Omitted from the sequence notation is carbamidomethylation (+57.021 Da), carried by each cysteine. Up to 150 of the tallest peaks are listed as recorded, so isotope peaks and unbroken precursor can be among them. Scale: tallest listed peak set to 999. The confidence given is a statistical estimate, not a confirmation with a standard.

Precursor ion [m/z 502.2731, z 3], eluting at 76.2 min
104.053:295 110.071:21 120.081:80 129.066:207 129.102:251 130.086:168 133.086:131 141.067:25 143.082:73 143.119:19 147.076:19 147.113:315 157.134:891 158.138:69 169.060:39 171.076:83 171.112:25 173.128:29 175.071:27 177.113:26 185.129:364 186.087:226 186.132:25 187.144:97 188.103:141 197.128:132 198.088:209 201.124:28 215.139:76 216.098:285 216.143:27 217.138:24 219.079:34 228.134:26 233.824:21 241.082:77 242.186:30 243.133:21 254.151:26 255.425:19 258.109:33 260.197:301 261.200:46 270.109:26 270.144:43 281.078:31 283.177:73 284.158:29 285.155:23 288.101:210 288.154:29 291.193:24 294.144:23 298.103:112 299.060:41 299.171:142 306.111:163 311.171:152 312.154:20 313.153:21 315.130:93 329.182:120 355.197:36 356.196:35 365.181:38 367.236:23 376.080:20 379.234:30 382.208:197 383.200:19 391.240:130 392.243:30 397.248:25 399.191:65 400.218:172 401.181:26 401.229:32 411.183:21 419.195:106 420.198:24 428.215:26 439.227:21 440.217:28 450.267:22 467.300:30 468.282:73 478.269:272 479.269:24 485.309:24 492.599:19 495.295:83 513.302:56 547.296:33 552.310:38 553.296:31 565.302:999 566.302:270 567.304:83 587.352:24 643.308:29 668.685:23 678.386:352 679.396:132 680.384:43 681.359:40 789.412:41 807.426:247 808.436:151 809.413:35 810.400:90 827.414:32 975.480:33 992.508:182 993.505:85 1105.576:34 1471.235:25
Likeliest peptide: ALNTLGQEISSMLK [very strong]
Modifications: none; Chemical formula: C64H113N17O22S; Monoisotopic mass: 1503.7967 Da; Precursor error: +0.5 ppm; Explained intensity: 81%; Bond coverage: 11 of 13; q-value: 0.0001; Observed mass: 1503.797 Da; Order not fixed by the main ion series: A1-L2, G6-Q7
Peak labels:
imm. M: 104.053
y1-H2O: 129.102
y1-NH3: 130.086
internal LG-CO: 143.119
internal SS-CO: 147.076
y1: 147.113
a2: 157.134
a2 isotope: 158.138
internal LG: 171.112
internal IS-CO: 173.128
internal SS: 175.071
b2: 185.129
internal GQ: 186.087
b2 isotope: 186.132
internal TL-CO: 187.144
internal NT-CO: 188.103
internal TL-H2O: 197.128
internal NT-H2O: 198.088
internal IS: 201.124
internal TL: 215.139
internal NT: 216.098
internal TL isotope: 216.143
internal SM: 219.079
internal LN: 228.134
y2-H2O: 242.186
internal EI: 243.133
internal QE: 258.109
y2: 260.197
y2 isotope: 261.200
internal ISS-H2O: 270.144
internal SSM-H2O: 288.101
internal ISS: 288.154
b3: 299.171
internal SSM: 306.111
internal LNT-H2O: 311.171
internal GQE: 315.130
internal LNT: 329.182
b4-H2O: 382.208
y3: 391.240
y3 isotope: 392.243
b4: 400.218
internal ISSM: 419.195
internal ISSM isotope: 420.198
internal LGQE: 428.215
y4: 478.269
y4 isotope: 479.269
a5: 485.309
b5-H2O: 495.295
b5: 513.302
y5-H2O: 547.296
b6-H2O: 552.310
y10²⁺: 553.296
y5: 565.302
y5 isotope: 566.302
y5 2nd isotope: 567.304
y6: 678.386
b7-NH3: 681.359
y7-H2O: 789.412
y7: 807.426
y7 isotope: 808.436
b8-H2O: 809.413
b8-NH3: 810.400
y9-NH3: 975.480
y9: 992.508
y9 isotope: 993.505

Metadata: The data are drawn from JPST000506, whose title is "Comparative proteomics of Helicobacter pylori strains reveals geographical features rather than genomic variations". Sample conditions: organism: Helicobacter pylori. Proteins were cut into peptides with trypsin.